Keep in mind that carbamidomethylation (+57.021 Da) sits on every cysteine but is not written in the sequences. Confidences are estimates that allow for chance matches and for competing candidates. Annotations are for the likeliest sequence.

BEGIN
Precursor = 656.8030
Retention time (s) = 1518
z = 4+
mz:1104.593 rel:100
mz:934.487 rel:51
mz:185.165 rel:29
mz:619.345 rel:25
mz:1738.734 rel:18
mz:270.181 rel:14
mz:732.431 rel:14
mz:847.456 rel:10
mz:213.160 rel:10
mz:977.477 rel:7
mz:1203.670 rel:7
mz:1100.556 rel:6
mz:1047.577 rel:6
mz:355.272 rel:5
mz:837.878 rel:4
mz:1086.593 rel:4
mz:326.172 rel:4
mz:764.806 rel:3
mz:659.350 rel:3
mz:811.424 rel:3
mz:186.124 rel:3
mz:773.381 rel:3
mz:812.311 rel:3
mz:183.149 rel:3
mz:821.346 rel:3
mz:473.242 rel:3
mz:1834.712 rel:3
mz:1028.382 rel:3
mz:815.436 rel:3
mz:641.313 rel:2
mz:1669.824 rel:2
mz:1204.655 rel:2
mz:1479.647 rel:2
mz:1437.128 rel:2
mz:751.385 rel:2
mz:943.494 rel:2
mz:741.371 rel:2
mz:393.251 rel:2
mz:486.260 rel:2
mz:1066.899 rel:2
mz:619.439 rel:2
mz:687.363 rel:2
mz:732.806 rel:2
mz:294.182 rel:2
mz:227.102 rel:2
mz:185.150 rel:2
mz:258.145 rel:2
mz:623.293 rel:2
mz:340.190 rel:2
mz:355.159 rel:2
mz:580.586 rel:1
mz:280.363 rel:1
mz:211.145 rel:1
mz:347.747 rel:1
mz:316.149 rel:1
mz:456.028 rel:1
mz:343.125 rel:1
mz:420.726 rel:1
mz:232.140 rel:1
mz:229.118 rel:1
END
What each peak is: 232.140 [y2]; 732.806 [y13-CH4SO 2+]; 764.806 [y13 2+]; 773.381 [b7]; 812.311 [y7]; 821.346 [y14 2+]; 1028.382 [y9]; 1738.734 [y15]
Plausible peptides:
1. NQKVESSIPIEQDKTDSECGM(+15.99)GR	very likely
Modifications: oxidation on M21 | Calculated mass: 2623.1854 Da | Cleavages seen: 7 of 22 | Protein: Nif3p (NIF3, A0A1D8PMG0) | Observed mass: 2623.183 Da

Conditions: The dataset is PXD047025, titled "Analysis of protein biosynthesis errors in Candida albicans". Material from Candida albicans was analysed. Experimental condition: strain: T0; genotype: wild type; material: cells; medium: YPD; time: exponential phase (OD 1.0-1.5). Enzyme used for proteolysis: trypsin. The peptides were measured on Q Exactive.